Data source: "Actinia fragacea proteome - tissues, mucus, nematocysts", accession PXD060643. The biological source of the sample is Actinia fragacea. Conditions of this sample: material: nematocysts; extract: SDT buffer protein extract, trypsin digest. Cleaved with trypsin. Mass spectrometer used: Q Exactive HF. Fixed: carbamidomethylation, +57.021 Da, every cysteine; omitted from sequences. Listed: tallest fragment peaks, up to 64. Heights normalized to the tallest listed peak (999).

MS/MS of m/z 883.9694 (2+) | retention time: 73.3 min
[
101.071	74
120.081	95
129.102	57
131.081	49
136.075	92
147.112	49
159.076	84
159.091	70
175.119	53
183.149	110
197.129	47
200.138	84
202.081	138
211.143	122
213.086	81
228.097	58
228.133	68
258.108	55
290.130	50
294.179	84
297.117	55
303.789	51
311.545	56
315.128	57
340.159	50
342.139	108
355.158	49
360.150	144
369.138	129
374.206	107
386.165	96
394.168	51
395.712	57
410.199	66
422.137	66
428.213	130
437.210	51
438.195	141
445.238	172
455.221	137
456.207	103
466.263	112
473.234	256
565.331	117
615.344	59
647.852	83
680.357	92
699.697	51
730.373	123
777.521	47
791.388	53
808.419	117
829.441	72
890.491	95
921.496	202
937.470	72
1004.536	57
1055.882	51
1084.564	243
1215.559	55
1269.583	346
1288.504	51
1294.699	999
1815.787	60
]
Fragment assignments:
147.112: y1
294.179: y2
466.263: y4
565.331: y5
680.357: y6
808.419: y7
921.496: y8
1084.564: y9
1294.699: y11
647.852: y11²⁺
159.076: b2
360.150: b4
473.234: b5
129.102: y1-H2O
791.388: y7-NH3
228.097: b3-H2O
342.139: b4-H2O
455.221: b5-H2O
456.207: b5-NH3
131.081: a2
445.238: a5
183.149: internal-LP-CO
200.138: internal-NL-CO
202.081: internal-SN
211.143: internal-LP
228.133: internal-NL
374.206: internal-PIY
615.344: internal-PIYIQ
730.373: internal-PIYIQD
101.071: Imm-Q
120.081: Imm-F
136.075: Imm-Y
Match: GTSNLPIYIQDVATFK 0.99
Elemental formula: C81H127N19O25
Calculated monoisotopic mass: 1765.9251 Da
Precursor error: -0.5 ppm
Share of listed intensity explained: 65%
Observed mass: 1765.924 Da